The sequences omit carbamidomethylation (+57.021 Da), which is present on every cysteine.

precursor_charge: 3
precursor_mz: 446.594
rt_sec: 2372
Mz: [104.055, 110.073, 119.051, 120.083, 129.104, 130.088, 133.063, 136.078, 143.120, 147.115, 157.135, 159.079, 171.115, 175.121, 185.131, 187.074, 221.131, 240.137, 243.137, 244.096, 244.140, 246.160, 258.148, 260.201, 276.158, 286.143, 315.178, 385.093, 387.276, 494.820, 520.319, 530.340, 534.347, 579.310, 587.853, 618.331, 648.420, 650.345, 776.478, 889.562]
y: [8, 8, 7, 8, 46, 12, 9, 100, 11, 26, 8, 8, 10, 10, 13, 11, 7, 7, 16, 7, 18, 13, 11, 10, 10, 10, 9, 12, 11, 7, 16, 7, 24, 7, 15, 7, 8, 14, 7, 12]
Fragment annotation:
136.078  Y immonium
129.104  y1-H2O
147.115  y1
520.319  y4
587.853  y10 2+
889.562  y7
130.088  y1-NH3
260.201  y2
286.143  int(N[+0.9840]AV)
648.420  y5
494.820  y8 2+
530.340  y9 2+
776.478  y6
Ranked matches:
1. YN[+0.9840]AVLQKPYIK (99%)
Mods: deamidation on N2
Matched intensity: 49%
Bond coverage: 9 of 10
Protein: Peptide ABC transporter substrate-binding protein (RAK27_15790, A0AAW9JWV7)
Species: Carnobacterium maltaromaticum
Residues whose order the peaks leave open: P8-Y9

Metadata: Sample details: material: bacterial cells; medium: meat simulation medium; time: exponential growth phase. The enzyme used for digestion was trypsin. Tandem mass spectra were obtained on Q Exactive HF-X by means of HCD fragmentation.